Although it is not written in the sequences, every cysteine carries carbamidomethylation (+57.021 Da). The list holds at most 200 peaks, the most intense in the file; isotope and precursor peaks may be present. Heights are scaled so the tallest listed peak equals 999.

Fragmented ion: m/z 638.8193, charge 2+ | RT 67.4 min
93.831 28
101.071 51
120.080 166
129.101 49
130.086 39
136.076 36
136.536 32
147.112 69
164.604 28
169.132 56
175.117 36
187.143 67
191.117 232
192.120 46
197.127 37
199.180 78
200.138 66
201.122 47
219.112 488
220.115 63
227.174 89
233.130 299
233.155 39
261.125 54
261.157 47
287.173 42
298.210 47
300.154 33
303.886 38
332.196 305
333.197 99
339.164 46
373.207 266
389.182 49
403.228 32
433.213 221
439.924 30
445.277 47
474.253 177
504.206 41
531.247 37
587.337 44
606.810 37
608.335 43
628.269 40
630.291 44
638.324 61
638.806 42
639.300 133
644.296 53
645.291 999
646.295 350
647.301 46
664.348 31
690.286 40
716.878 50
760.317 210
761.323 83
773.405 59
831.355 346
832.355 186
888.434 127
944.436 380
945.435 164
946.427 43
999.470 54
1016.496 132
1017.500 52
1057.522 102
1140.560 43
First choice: M[Oxidation]LQDWITPEK
Probability: 0.99
Alternatives: none found
Mods: oxidation on M1
Elemental formula: C57H89N13O18S
Calculated mass: 1275.6169 Da
Matched intensity: 23%
Bonds covered: 7 of 9
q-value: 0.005
From protein: Glutamyl aminopeptidase (Enpep, P16406)
Precursor neutral mass: 1275.624 Da
Residues the ladder does not order: M1-L2, P8-E9
Explained peaks:
imm(Q)	101.071
y(1)-H2O	129.101
y(1)-NH3	130.086
y(1)	147.112
b(2)-CH4SO	197.127
a(2)	233.130
b(2)	261.125
y(3)	373.207
b(3)	389.182
y(4)	474.253
b(4)	504.206
y(5)	587.337
prec-CH4SO²⁺	606.810
prec-NH3²⁺	630.291
prec²⁺	638.806
b(5)	690.286
y(6)	773.405
y(7)	888.434
y(8)-NH3	999.470
y(8)	1016.496
y(8) 13C	1017.500
Another precursor seems to contribute: AFILADPDGSNR (2+, m/z 638.32): y(1) 175.117, b(2) 219.112, b(3) 332.196, y(4) 433.213, b(4) 445.277, y(6) 645.291, y(7) 760.317, y(8) 831.355, y(9) 944.436, y(10) 1057.522

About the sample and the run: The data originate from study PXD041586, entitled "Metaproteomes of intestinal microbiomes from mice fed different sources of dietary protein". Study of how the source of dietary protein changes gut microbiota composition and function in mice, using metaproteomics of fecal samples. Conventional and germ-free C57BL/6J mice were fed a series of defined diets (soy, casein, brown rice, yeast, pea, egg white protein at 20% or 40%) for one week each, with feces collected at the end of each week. Sample conditions: strain: C57BL/6J; material: feces; treatment: 20% casein protein diet. Digestion enzyme: trypsin. The instrument in this experiment was Q Exactive HF; ions were fragmented by HCD.